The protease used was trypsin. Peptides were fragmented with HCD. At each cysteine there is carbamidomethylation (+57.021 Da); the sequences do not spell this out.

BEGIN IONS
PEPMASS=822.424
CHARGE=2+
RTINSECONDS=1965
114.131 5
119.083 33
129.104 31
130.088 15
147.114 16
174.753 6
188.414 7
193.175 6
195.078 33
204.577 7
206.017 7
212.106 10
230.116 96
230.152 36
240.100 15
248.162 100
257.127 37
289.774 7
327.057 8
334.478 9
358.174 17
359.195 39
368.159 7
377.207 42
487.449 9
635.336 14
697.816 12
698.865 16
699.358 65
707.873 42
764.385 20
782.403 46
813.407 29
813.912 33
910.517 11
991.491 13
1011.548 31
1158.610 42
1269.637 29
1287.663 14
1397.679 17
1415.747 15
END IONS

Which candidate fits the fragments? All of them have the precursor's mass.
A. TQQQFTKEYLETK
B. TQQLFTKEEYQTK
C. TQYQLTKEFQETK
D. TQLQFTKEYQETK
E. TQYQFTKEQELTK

A. A count of matched b and y ions gives 10 for A, 5 for B, 5 for C, 5 for D and 4 for E.

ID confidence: confident, 99%
Marked peaks: 147.11 y1, 248.16 y2, 377.21 y3, 782.40 y6, 1011.55 y8, 1158.61 y9, 707.87 y11++, 230.12 b2, 358.17 b3, 991.49 b8, 129.10 y1-H2O, 130.09 y1-NH3, 230.15 y2-H2O, 359.20 y3-H2O, 764.39 y6-H2O, 1269.64 y10-NH3, 698.87 y11-H2O++, 699.36 y11-NH3++, 212.11 b2-H2O, 813.91 precursor-NH3++, 257.13 int QQ